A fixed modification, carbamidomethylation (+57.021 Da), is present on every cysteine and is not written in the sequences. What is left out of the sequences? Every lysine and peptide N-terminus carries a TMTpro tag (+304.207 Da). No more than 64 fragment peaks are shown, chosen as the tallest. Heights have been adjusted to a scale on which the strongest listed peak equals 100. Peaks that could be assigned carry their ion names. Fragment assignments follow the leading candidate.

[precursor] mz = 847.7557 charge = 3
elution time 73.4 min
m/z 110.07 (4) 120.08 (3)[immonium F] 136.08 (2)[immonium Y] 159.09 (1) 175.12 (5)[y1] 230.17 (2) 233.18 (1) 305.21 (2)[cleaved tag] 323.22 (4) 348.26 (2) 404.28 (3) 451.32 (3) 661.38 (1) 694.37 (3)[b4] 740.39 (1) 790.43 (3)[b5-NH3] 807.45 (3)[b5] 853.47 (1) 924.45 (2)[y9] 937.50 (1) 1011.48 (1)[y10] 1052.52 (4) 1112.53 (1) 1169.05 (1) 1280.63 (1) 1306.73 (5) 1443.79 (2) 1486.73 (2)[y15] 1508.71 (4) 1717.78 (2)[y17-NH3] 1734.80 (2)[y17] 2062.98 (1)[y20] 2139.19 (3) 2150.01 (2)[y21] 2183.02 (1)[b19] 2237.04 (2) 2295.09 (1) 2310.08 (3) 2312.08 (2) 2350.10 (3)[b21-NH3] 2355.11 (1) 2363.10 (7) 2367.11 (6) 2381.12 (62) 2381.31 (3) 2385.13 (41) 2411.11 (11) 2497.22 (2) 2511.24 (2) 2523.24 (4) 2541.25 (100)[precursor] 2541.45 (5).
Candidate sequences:
#1 SSSQIPEGFGLTSGGSNYSLAR with a sodium ion in place of a proton (+21.982 Da) (unlocalised) (prob. 40%)
#2 other (prob. 60%)
Observed mass: 2540.245 Da

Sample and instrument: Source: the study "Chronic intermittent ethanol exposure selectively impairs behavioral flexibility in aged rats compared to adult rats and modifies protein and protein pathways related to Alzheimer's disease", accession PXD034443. In terms of species, the sample is from Rattus norvegicus. Experimental condition: material: hippocampus; time: aged (70 weeks old at start); tmt mix: ethanol gavage and water gavage rats; fraction: 2. Proteolytic enzyme: trypsin. Data acquired on Q Exactive HF.